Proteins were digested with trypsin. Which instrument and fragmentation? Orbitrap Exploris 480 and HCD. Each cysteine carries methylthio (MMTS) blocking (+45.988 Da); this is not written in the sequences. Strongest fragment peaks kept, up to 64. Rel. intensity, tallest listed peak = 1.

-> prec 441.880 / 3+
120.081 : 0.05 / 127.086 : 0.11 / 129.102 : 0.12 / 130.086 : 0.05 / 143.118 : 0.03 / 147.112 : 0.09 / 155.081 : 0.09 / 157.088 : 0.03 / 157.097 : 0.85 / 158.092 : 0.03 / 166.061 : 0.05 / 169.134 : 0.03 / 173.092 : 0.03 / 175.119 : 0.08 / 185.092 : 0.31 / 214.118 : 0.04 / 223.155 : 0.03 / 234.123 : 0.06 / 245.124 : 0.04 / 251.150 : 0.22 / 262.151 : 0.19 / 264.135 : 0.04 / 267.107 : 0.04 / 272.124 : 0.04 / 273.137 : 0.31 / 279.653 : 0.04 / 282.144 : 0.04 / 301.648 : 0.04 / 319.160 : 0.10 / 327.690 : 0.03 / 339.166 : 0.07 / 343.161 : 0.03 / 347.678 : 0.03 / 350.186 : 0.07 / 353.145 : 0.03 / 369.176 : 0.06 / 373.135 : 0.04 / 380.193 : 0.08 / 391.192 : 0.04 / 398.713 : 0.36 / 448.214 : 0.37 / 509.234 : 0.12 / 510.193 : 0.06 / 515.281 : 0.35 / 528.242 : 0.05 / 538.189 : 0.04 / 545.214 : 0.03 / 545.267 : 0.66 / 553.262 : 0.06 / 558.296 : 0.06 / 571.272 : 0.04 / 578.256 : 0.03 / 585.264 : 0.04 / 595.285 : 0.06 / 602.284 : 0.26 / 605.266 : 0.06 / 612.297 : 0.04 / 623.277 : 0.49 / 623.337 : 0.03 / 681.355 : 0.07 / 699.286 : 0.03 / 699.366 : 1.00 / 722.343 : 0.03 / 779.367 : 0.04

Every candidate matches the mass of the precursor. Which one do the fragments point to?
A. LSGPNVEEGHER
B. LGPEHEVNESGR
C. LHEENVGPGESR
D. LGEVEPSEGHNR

Candidate C. b and y ions matched in the spectrum: 1 for A, 2 for B, 14 for C and 2 for D.

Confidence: 0.99
Identified fragments: y1-NH3 158.092, y1 175.119, a2 223.155, y2-NH3 245.124, b2 251.150, y2 262.151, y5-H2O++ 264.135, y5++ 273.137, y6++ 301.648, internal-ENV 343.161, internal-EEN 373.135, b3 380.193, y3 391.192, y4 448.214, b4 509.234, internal-HEEN 510.193, y5-NH3 528.242, y5 545.267, y6-NH3 585.264, a5 595.285, y6 602.284, b5-H2O 605.266, b5 623.277, b6 722.343, b7 779.367